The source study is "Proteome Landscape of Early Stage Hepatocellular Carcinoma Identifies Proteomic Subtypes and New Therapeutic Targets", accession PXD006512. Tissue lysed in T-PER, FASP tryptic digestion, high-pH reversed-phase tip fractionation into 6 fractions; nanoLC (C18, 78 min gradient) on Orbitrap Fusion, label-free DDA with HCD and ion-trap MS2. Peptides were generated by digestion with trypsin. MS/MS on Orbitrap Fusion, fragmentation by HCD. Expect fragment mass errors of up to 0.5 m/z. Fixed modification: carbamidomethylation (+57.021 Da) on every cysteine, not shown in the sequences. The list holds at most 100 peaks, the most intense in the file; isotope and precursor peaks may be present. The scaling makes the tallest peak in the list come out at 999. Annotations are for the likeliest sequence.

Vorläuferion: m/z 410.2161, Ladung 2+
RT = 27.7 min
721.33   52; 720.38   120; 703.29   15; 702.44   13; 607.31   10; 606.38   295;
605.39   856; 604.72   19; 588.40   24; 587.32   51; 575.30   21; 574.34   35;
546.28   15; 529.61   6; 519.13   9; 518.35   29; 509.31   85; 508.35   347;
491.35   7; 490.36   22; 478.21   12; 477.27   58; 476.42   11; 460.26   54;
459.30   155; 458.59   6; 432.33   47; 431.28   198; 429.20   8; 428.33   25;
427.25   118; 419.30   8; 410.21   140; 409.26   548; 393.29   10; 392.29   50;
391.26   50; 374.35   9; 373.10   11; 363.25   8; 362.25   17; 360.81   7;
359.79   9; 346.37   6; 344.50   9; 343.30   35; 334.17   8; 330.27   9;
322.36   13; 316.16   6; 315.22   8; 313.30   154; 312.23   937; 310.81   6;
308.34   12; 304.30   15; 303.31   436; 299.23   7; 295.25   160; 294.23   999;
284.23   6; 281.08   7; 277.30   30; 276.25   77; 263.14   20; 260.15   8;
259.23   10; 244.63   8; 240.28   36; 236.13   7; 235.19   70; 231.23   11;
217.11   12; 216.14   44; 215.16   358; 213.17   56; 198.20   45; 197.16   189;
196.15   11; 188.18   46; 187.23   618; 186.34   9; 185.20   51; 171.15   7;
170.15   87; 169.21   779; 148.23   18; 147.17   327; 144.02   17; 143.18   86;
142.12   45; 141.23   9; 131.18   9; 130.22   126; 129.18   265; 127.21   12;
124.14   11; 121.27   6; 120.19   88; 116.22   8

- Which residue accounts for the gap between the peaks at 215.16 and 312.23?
  The peaks are 97.07 apart, matching proline (P) with residue mass 97.05.

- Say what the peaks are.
  215.16 y2, 312.23 y3, 459.30 y4, 187.23 b2, 508.35 b5, 605.39 b6, 197.16 y2-18, 294.23 y3-18, 169.21 b2-18, 343.30 b4-18, 490.36 b5-18, 587.32 b6-18, 120.19 Imm-F, 460.26 y4 isotope, 491.35 b5-18 isotope, 509.31 b5 isotope, 588.40 b6-18 isotope, 606.38 b6 isotope

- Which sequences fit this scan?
  1. SVSSFPVP: very high, 99%

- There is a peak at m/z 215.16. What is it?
  It is y2 at m/z 215.16: the last 2 residues (VP), charge 1+.

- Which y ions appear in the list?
  y2, y3 and y4.

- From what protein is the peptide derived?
  Autophagy-related protein 16-1 (ATG16L1, Q676U5), residues 287 to 294.